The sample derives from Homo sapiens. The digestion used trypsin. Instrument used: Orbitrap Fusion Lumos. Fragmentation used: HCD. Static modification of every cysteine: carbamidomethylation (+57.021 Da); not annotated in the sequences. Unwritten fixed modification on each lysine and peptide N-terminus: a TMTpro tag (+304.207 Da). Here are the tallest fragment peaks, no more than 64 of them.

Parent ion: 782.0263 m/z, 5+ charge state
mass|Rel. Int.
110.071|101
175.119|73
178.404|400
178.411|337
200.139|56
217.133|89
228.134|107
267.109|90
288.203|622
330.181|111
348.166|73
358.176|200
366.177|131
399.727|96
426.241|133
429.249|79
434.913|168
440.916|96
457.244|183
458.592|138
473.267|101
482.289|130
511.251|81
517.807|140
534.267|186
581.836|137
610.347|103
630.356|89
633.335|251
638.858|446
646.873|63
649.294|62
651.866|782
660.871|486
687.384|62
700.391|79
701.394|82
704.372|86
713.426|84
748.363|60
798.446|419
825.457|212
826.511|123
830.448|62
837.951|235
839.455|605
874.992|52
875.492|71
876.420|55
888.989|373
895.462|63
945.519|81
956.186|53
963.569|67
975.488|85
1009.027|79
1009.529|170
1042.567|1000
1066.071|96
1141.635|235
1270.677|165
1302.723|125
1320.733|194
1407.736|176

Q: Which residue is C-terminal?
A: R (arginine).

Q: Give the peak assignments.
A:
ion	m/z
y(1) +R	175.119
y(2) +I	288.203
y(5) +NID	630.356
y(6) +A	701.394
y(7) +P	798.446
y(7) 2+	399.727
y(8) +F	945.519
y(9) +P	1042.567
y(10) +V	1141.635
y(11) +E	1270.677
y(12) +H	1407.736
y(12) 2+	704.372
y(15) 2+ +PAV	837.951
y(16) 2+ +D	895.462
y(18) 2+ +NL	1009.027
y(22) 3+	830.448
b(4)	713.426
b(5) +L	826.511
b(6) +H	963.569
b(6) 2+	482.289
b(7) 2+ +A	517.807
b(8) 2+ +Q	581.836
b(9) 2+ +G	610.347
b(10) +T	1320.733
b(10) 2+	660.871
b(10) 3+	440.916
b(13) 2+ +PPY	839.455
b(14) 2+ +V	888.989
b(10)-H2O	1302.723
b(10)-H2O 2+	651.866
b(11)-H2O 2+	700.391
int IN-CO	200.139
int IN	228.134
int HE	267.109
int VHE-H2O	348.166
int PPY	358.176
int VHE	366.177
int PPYV	457.244
int PANID	511.251
int PAVHE	534.267
int PAVHEV	633.335
immonium H	110.071
y(18) 2+ isotope	1009.529

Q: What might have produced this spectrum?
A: LTGHLHAQGTPPYVINLDPAVHEVPFPANIDIR [0.99]